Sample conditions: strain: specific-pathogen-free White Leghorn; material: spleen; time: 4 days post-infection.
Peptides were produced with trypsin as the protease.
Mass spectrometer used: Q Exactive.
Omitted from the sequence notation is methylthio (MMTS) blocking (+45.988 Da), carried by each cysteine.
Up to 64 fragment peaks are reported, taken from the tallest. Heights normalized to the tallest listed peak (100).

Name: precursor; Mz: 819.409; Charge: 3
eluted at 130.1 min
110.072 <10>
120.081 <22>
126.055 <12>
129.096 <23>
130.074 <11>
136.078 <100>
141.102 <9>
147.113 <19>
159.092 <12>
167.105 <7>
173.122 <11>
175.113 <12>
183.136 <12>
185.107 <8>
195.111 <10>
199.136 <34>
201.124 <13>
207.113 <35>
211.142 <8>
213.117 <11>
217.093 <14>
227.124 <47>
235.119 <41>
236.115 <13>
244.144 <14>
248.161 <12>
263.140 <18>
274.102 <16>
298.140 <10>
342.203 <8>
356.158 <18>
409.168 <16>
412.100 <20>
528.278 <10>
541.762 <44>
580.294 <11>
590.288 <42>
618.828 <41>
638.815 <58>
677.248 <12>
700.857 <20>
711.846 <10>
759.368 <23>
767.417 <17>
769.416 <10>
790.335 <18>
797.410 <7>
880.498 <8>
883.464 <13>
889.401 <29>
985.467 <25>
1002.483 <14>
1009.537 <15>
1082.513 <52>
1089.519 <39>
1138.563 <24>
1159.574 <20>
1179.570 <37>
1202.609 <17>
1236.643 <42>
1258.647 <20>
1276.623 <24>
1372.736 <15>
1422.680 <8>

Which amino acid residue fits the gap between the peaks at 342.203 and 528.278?
Peak-to-peak difference 186.075; matches tryptophan (W), residue mass 186.079.

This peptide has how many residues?
Length: 21 residues.

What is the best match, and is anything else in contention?
IIDWLQNPEAPPPPEPAWEEK
Conf.: 99%

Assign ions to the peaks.
y1+ at 147.113; imm W at 159.092; internal PEA at 298.140; b3+ at 342.203; b4+ at 528.278; y9++ at 541.762; y10++ at 590.288; y11++ at 638.815; y6+ at 759.368; b7+ at 883.464; y8+ at 985.467; y9+ at 1082.513; y10+ at 1179.570; y11+ at 1276.623